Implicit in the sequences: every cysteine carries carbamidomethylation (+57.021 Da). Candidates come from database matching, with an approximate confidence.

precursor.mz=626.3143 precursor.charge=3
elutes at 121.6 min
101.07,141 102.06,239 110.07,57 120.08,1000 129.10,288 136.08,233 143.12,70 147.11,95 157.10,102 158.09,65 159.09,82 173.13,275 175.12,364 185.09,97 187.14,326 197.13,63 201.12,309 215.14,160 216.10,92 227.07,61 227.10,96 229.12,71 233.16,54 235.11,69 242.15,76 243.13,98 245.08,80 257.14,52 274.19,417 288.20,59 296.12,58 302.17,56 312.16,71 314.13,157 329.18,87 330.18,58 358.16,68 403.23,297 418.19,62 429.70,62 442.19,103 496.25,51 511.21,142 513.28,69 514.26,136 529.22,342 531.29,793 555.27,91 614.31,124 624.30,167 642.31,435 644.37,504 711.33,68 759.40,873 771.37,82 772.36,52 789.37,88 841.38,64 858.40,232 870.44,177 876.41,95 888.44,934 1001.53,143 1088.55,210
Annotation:
175.12,y1 +R
274.19,y2 +V
403.23,y3 +E
531.29,y4 +Q
644.37,y5 +I
759.40,y6 +D
888.44,y7 +E
1001.53,y8 +I
1088.55,y9 +S
185.09,b2 +SP
314.13,b3 +E
529.22,b5 +SQ
642.31,b6 +L
789.37,b7 +F
876.41,b8 +S
158.09,y1-NH3
513.28,y4-H2O
514.26,y4-NH3
257.14,y4-H2O^2
870.44,y7-H2O
296.12,b3-H2O
511.21,b5-H2O
624.30,b6-H2O
771.37,b7-H2O
858.40,b8-H2O
157.10,a2
614.31,a6
173.13,SI-CO internal
201.12,SI internal
215.14,IE-CO internal
216.10,SQ internal
227.07,ED-H2O internal
227.10,PE internal
229.12,DI internal
235.11,FS internal
242.15,QL internal
243.13,IE internal
245.08,ED internal
329.18,SQL internal
358.16,IED internal
442.19,PESQ internal
555.27,PESQL internal
101.07,Imm-Q
102.06,Imm-E
120.08,Imm-F
Proposed peptides:
  SPESQLFSIEDIQEVR (prob. 0.99)
Modified residues: none
Chemical formula: C81H129N21O30
Monoisotopic mass: 1875.9214 Da
Precursor error: -0.2 ppm
Bonds covered: 13 of 15
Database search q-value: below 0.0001
Source protein: 1-phosphatidylinositol 4,5-bisphosphate phosphodiesterase delta-1 (Plcd1, Q8R3B1)
Taxon: Mus musculus
Observed mass: 1875.921 Da
Order taken from the database: S1-P2, S4-Q5

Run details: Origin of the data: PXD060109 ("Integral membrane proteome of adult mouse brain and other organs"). Organism of origin: Mus musculus. Sample conditions: genotype: wild type; material: intestine; extract: integral membrane fraction (carbonate-extracted); time: adult. The sample was digested using trypsin.